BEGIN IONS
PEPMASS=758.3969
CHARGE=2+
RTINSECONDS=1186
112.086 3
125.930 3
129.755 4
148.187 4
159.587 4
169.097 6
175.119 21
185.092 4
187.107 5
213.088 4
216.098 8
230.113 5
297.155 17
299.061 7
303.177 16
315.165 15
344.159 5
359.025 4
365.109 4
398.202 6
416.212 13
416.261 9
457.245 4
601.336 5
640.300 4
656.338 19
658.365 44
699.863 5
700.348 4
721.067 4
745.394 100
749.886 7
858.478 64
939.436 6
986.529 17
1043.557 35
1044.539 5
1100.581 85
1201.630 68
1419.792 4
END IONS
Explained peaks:
ion	m/z
R-NH3 immonium	112.086
b2-H2O	169.097
y1	175.119
b2	187.107
int(SQ)	216.098
int(QT)	230.113
b3-H2O	297.155
y2	303.177
b3	315.165
b4-H2O	398.202
b4	416.212
y3	416.261
y5	601.336
b7-H2O	640.300
y13-H2O(2+)	656.338
y6	658.365
y14-H2O(2+)	699.863
y14-NH3(2+)	700.348
y7	745.394
precursor-NH3(2+)	749.886
y8	858.478
y9	986.529
y10	1043.557
y11	1100.581
y12	1201.630
Sequence: VSQTGGQLSGGQIQR - 99%
Molecular formula: C61H106N22O23 | Calculated monoisotopic mass: 1514.7801 Da | Precursor mass error: -0.6 ppm | Backbone bonds with an ion: 12 of 14 | Taxon: Paracoccus denitrificans | Residues the ladder does not order: V1-S2, G11-Q12

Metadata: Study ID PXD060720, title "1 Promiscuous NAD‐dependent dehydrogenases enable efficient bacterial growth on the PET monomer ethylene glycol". The specimen is from Paracoccus denitrificans SD1. Sample conditions: material: cells. Cleavage enzyme: trypsin. Precursors were fragmented using HCD; instrument: Orbitrap Exploris 480.